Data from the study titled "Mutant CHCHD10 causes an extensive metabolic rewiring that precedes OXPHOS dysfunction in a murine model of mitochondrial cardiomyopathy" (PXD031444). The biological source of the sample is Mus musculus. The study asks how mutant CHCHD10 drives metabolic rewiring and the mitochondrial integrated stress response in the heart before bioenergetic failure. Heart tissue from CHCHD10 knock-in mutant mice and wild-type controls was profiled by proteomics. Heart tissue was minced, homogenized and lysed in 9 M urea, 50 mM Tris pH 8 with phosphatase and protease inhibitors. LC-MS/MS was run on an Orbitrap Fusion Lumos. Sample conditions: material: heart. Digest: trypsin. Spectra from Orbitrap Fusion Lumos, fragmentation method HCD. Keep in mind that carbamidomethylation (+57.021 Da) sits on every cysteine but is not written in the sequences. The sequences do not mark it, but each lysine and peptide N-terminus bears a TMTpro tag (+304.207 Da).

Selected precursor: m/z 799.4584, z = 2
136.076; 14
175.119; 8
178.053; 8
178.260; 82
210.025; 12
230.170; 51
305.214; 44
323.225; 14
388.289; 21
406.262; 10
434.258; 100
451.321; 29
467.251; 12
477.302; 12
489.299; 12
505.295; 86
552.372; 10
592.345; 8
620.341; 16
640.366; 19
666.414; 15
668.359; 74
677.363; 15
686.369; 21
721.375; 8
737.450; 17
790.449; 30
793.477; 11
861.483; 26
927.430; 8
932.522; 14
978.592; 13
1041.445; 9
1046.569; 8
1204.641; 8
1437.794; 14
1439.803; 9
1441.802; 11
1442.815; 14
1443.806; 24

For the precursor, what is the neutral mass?
First m/z − 1.00728, then × 2: 1596.902 Da.

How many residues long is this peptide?
Length: 10 residues.

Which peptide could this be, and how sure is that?
PSMGLAANTK (90%)

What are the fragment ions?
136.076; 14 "unassigned"
175.119; 8 "unassigned"
178.053; 8 "unassigned"
178.260; 82 "unassigned"
210.025; 12 "unassigned"
230.170; 51 "unassigned"
305.214; 44 "cleaved tag"
323.225; 14 "unassigned"
388.289; 21 "unassigned"
406.262; 10 "unassigned"
434.258; 100 "unassigned"
451.321; 29 "y1"
467.251; 12 "unassigned"
477.302; 12 "unassigned"
489.299; 12 "b2"
505.295; 86 "unassigned"
552.372; 10 "y2"
592.345; 8 "a3"
620.341; 16 "b3"
640.366; 19 "unassigned"
666.414; 15 "y3"
668.359; 74 "unassigned"
677.363; 15 "b4"
686.369; 21 "unassigned"
721.375; 8 "unassigned"
737.450; 17 "y4"
790.449; 30 "b5"
793.477; 11 "unassigned"
861.483; 26 "b6"
927.430; 8 "unassigned"
932.522; 14 "b7"
978.592; 13 "y7"
1041.445; 9 "unassigned"
1046.569; 8 "b8"
1204.641; 8 "unassigned"
1437.794; 14 "unassigned"
1439.803; 9 "unassigned"
1441.802; 11 "unassigned"
1442.815; 14 "unassigned"
1443.806; 24 "unassigned"